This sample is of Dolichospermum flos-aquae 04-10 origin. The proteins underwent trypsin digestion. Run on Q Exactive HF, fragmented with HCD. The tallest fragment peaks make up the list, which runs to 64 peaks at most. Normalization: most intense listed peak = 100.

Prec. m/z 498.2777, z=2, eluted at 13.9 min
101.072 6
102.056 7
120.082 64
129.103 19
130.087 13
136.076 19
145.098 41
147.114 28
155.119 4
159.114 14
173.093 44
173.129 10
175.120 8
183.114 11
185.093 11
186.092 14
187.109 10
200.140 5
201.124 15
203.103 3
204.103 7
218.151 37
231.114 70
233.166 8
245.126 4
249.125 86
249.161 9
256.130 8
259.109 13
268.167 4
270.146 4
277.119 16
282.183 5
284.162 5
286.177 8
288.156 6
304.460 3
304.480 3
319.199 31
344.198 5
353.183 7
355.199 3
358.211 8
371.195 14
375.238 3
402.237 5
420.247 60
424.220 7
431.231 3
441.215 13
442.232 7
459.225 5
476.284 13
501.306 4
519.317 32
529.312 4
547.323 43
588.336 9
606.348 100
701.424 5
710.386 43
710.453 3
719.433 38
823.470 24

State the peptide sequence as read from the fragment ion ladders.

For the precursor at m/z 498.2777 in charge state 2+, the neutral mass is 994.541 Da.

Starting from water plus a proton (19.018), the y series reads from the C-terminus:
y1 147.114: +128.096 = K
y2 218.151: +71.037 = A
y3 319.199: +101.048 = T
y4 420.247: +101.048 = T
y5 519.317: +99.070 = V
y6 606.348: +87.031 = S
y7 719.433: +113.085 = L/I
Gap between the last y ion and the whole peptide (MH+): 276.12 = tentatively E + F, order unknown

These singly charged ions give only part of the sequence: {276.12}LSVTTAK. L is written for L/I.

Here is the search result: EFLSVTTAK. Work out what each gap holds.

Gap 276.12 -> EF (276.111)
The peptide's calculated mass is 994.534 Da.

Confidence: secure
Annotation:
102.056 a1
120.082 immonium F
129.103 y1-H2O
130.087 y1-NH3
145.098 int TA-CO
147.114 y1
159.114 int SV-CO
173.093 int TA
185.093 int TT-H2O
187.109 int SV
200.140 y2-H2O
201.124 y2-NH3
203.103 int TT
218.151 y2
249.125 a2
259.109 b2-H2O
270.146 int SVT-H2O
277.119 b2
288.156 int SVT
319.199 y3
402.237 y4-H2O
420.247 y4
459.225 b4-H2O
501.306 y5-H2O
519.317 y5
588.336 y6-H2O
606.348 y6
701.424 y7-H2O
719.433 y7